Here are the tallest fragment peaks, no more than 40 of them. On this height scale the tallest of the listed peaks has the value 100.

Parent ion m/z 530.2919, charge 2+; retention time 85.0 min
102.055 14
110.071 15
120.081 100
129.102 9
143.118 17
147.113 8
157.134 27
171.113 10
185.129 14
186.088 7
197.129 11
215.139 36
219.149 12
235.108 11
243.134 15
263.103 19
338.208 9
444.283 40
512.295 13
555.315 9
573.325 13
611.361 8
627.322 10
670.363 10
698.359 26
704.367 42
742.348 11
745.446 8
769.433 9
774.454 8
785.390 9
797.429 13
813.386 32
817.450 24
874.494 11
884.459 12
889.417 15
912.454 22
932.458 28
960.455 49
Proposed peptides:
- ELIMEPSIK - 50%
- ELIMEPSLK - 50%
Peak identities, assuming the first: {"a1": 102.055, "y1-H2O": 129.102, "y1": 147.113, "a2": 215.139, "b2": 243.134, "b3-H2O": 338.208, "y4": 444.283, "y5-H2O": 555.315, "y5": 573.325, "y6": 704.367, "y7": 817.450}

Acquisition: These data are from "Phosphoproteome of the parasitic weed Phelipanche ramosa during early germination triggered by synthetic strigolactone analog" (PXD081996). Sample conditions: organism: Phelipanche ramosa; material: seeds. The digestion used trypsin. Spectra from Orbitrap Exploris 240, fragmentation method HCD.